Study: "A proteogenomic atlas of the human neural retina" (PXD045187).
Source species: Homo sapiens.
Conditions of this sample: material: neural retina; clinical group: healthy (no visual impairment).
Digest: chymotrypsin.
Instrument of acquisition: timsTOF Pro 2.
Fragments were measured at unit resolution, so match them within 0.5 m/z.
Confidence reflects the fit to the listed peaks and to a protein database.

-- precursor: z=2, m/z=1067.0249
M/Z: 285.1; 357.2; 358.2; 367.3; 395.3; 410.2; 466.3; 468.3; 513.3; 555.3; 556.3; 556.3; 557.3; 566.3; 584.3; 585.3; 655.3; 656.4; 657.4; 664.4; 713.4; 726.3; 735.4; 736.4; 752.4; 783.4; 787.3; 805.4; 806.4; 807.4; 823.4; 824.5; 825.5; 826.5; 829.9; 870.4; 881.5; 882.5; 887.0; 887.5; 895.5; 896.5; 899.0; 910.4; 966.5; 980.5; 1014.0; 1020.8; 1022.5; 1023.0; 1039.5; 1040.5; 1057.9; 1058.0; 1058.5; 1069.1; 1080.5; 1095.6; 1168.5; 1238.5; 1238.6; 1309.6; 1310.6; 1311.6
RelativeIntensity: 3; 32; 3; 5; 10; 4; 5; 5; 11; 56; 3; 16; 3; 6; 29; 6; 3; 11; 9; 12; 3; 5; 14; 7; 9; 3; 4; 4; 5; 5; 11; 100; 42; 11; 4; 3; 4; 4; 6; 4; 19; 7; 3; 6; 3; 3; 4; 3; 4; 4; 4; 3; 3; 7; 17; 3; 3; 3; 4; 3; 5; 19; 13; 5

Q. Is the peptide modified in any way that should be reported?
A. Nope.

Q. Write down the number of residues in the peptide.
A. The peptide is 25 residues long.

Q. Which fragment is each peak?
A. {"357.2": "y4", "555.3": "y6 +PT", "656.4": "y7 +T", "824.5": "y9 +PA", "895.5": "y10 +A", "966.5": "y11 +A", "513.3": "b6", "584.3": "b7 +A", "752.4": "b9 +PA", "823.4": "b10 +A", "910.4": "b11 +S", "1039.5": "b12 +E", "1238.6": "b15 +GAA", "1309.6": "b16 +A", "806.4": "y9-H2O", "807.4": "y9-NH3", "566.3": "b7-H2O", "805.4": "b10-H2O", "1058.0": "prec-H2O²⁺", "358.2": "y4 isotope", "585.3": "b7 isotope", "825.5": "y9 isotope", "896.5": "y10 isotope", "1040.5": "b12 isotope"}

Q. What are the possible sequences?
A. AASPGEAPAASEGAAAPATPTPVAA (0.99)